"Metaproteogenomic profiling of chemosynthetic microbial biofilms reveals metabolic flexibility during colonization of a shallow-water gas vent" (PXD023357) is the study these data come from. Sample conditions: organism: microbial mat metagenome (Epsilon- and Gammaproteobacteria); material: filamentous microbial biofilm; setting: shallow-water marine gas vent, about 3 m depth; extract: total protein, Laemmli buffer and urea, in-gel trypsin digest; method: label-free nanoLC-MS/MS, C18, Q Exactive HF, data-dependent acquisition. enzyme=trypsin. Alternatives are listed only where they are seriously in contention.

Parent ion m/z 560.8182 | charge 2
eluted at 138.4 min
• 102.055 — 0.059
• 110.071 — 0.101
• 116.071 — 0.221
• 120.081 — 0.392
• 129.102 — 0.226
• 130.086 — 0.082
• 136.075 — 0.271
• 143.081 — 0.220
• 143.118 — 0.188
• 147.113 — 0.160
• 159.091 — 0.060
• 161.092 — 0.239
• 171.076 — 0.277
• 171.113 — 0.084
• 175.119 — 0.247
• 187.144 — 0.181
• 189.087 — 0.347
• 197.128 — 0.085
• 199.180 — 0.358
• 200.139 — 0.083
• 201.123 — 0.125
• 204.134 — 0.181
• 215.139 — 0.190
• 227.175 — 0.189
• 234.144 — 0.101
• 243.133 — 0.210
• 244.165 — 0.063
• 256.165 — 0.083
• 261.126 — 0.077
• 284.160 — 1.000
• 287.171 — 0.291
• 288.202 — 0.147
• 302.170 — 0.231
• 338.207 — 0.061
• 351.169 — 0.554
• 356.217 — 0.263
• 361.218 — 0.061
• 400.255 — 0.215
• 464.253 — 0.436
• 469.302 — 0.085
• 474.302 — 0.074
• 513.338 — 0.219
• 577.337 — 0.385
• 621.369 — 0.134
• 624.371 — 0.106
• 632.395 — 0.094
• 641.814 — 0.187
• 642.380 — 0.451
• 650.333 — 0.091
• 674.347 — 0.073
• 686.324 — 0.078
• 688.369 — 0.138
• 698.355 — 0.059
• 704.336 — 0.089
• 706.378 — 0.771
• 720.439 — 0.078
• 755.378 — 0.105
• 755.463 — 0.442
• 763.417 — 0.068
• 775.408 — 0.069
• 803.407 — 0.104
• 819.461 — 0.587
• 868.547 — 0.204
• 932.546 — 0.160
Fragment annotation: y_1 = 147.113, y_2 = 204.134, y_3 = 351.169, y_4 = 464.253, y_5 = 577.337, y_6 = 706.378, y_7 = 819.461, y_8 = 932.546, b_2 = 189.087, b_3 = 302.170, y_1-H2O = 129.102, y_1-NH3 = 130.086, y_3-CH4SO = 287.171, y_4-CH4SO = 400.255, y_5-CH4SO = 513.338, y_6-CH4SO = 642.380, y_6-H2O = 688.369, y_7-CH4SO = 755.463, y_8-CH4SO = 868.547, b_2-H2O = 171.076, b_3-H2O = 284.160, a_2 = 161.092, TL-CO internal = 187.144, TL-H2O internal = 197.128, LL-CO internal = 199.180, TL internal = 215.139, LL internal = 227.175, LE internal = 243.133, IM[Oxidation] internal = 261.126, LLE-H2O internal = 338.207, LLE internal = 356.217, LLEI internal = 469.302, imm(E) = 102.055
Putative peptide: STLLEIIM[Oxidation]GK (99%)
Molecular formula: C49H89N11O16S
Precursor mass error: +0.8 ppm
Share of listed intensity explained: 71%
Neutral mass: 1119.622 Da